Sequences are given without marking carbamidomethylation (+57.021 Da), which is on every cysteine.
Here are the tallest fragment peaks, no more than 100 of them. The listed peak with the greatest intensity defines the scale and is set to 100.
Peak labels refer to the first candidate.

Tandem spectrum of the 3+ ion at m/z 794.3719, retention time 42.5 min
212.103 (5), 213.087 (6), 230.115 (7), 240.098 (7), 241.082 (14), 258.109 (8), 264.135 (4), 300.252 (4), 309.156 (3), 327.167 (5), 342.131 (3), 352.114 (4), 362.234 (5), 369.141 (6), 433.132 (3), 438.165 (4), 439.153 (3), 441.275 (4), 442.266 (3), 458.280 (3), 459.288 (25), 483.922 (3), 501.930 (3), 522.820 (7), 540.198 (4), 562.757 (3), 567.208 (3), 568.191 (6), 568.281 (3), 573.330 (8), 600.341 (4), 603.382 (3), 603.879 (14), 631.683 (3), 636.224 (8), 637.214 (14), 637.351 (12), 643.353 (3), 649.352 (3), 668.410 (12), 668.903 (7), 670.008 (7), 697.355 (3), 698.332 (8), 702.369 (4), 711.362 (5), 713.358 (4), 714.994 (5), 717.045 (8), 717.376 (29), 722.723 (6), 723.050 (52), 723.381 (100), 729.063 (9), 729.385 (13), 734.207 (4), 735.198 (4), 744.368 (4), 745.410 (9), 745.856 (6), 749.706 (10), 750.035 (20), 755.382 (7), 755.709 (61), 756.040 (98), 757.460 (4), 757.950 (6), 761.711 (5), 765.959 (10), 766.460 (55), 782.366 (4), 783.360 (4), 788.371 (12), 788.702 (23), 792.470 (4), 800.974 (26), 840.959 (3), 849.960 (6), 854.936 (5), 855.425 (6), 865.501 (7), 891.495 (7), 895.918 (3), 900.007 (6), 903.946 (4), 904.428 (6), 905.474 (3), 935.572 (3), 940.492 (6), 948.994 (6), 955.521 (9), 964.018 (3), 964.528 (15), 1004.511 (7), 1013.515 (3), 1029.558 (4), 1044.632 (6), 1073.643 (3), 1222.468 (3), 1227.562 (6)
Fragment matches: y3 (362.234), y4 (459.288), y5 (573.330), y6 (702.369), y9 (1044.632), y9++ (522.820), y10++ (603.879), y11++ (668.410), y13++ (766.460), y14++ (849.960), b2 (258.109), y4-H2O (441.275), y4-NH3 (442.266), y13-H2O++ (757.460), y13-NH3++ (757.950), y14-H3PO4++ (800.974), y14-H2O++ (840.959), y15-H3PO4++ (865.501), y15-H2O++ (905.474), y16-H3PO4++ (948.994), y17-H3PO4++ (1013.515), b2-H2O (240.098), b2-NH3 (241.082), b3-H2O (369.141), a2 (230.115), p-H3PO4+++ (761.711), p-H2O+++ (788.371), p-NH3+++ (788.702), int NPP (309.156)
Matches:
1. QEES(+79.97)ES(+79.97)PVER(+6.02)PLK(+4.03)ENPPNK(+4.03) (99%)
Calculated mass: 2380.0896 Da
Precursor mass error: +1.8 ppm
From protein: SRSF protein kinase 1 (SRPK1, Q96SB4)
Protein positions: 306-324
Organism: Homo sapiens
Order not shown by the fragments: Q1-E2, E3-E5, P7-V8, P11-K13, P17-K19

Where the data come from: Taxonomy: Homo sapiens. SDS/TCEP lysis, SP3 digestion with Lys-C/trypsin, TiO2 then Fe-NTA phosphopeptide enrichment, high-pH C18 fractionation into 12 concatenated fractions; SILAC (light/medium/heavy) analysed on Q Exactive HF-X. Conditions of this sample: strain: Jurkat (CD22BBz CAR clone) co-incubated with NALM6; material: cells; time: 15 min co-incubation; extract: phosphopeptides (TiO2 and Fe-NTA enrichment); fraction: high pH fraction 5. Digestion was done with trypsin. Mass spectrometer: Q Exactive HF-X. Fragmentation method: HCD.